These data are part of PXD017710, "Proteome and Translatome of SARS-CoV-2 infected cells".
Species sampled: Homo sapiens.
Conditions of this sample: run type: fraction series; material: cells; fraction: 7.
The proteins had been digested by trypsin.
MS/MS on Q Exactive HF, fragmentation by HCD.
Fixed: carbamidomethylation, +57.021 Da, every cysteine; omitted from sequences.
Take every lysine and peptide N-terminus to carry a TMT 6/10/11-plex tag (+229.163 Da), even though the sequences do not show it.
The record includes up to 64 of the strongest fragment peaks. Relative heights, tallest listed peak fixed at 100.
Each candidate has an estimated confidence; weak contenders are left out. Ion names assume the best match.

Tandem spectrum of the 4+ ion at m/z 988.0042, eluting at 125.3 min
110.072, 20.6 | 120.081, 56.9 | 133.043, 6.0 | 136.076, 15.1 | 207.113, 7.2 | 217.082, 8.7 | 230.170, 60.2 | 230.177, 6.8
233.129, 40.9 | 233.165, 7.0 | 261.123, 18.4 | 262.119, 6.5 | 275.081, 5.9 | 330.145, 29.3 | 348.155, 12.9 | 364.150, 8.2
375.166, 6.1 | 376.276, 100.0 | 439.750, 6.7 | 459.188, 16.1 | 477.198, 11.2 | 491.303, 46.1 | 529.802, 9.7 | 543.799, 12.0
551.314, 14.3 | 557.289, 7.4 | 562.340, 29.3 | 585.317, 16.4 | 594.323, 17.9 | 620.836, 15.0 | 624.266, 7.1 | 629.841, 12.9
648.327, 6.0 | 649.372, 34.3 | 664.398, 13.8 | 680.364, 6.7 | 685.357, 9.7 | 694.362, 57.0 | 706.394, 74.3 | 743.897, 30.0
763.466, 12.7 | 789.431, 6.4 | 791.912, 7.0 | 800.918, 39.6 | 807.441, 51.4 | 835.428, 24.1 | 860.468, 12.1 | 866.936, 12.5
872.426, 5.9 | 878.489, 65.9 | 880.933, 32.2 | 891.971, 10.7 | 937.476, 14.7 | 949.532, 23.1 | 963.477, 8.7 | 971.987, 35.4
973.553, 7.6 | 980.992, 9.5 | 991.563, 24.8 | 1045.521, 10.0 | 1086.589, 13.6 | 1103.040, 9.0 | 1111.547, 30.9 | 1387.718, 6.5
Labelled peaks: y1 +K 376.28 | y2 +D 491.30 | y3 +A 562.34 | y4 +S 649.37 | y5 +G 706.39 | y6 +T 807.44 | y8 +LA 991.56 | b3 +PSH 551.31 | b4 +L 664.40 | b5 +V 763.47 | b6 +D 878.49 | b6++ 439.75 | b7 +A 949.53 | b8 +H 1086.59 | b8++ 543.80 | b9++ +T 594.32 | b10++ +A 629.84 | b11 +E 1387.72 | b11++ 694.36 | b12++ +V 743.90 | b13++ +N 800.92 | b14++ +C 880.93 | b15++ +L 937.48 | b16++ +S 980.99 | b18++ +FN 1111.55 | y6-H2O 789.43 | y8-H2O 973.55 | b9-H2O++ 585.32 | b10-H2O++ 620.84 | b11-H2O++ 685.36 | b13-H2O++ 791.91 | b14-NH3++ 872.43 | b16-H2O++ 971.99 | b17-H2O++ 1045.52 | b18-NH3++ 1103.04 | int SE 217.08 | int PY-CO 233.13 | int PY 261.12 | int FN 262.12 | int NC 275.08 | int PYS-H2O 330.15 | int PYS 348.16 | int SEF 364.15 | int NPY 375.17 | int PYSE 477.20 | int PYSEF 624.27 | imm. H 110.07 | imm. F 120.08 | imm. C(cam) 133.04 | imm. Y 136.08 | tag ion 230.17
Potential peptides:
- PSHLVDAHTAEVNCLSFNPYSEFILATGSADK (prob. 99%)
PTMs: only the fixed ones
Matched intensity: 90%
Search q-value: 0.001
Order taken from the database: P1-H3, F17-N18, P19-I24, L25-A26